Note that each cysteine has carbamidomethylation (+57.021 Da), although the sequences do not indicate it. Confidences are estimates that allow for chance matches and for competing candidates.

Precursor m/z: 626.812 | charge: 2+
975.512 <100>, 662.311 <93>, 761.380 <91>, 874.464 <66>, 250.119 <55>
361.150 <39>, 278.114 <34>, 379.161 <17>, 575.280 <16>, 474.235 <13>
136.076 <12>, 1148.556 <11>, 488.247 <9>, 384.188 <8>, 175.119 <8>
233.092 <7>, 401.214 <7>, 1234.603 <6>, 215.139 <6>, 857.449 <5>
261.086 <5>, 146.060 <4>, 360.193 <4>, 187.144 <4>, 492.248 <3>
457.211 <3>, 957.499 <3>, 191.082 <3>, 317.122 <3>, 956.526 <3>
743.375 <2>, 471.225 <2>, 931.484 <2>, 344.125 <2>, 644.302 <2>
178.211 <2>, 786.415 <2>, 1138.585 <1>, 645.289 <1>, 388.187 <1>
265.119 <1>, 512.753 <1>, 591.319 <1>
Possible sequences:
#1 NYTLVSSSPER - 99%
Mods: none | Matched intensity: 91% | Cleavages seen: 9 of 10 | Protein's organism: Trichoplusia ni | Neutral mass: 1251.609 Da | Order not fixed by the main ion series: P9-E10
Fragment annotation: y1 at 175.119, y3 at 401.214, y4 at 488.247, y5 at 575.280, y6 at 662.311, y7 at 761.380, y8 at 874.464, y9 at 975.512, y10 at 1138.585, b2 at 278.114, b3 at 379.161, b4 at 492.248, b5 at 591.319, y3-NH3 at 384.188, y4-NH3 at 471.225, y6-H2O at 644.302, y6-NH3 at 645.289, y7-H2O at 743.375, y9-H2O at 957.499, b2-NH3 at 261.086, b3-H2O at 361.150, b4-H2O at 474.235, a2 at 250.119, int. TL-CO at 187.144, int. TL at 215.139, int. YT at 265.119, Imm-Y at 136.076

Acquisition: Species in the dataset: Spodoptera frugiperda and Trichoplusia ni. The sample: strain: High Five; material: cells; extract: tryptic peptides, high pH reversed-phase prefractionated; method: MaxQuant Andromeda peak list, HCD FTMS. The digestion used trypsin. Fragments with a clear isotope pattern were recalculated as singly charged ions.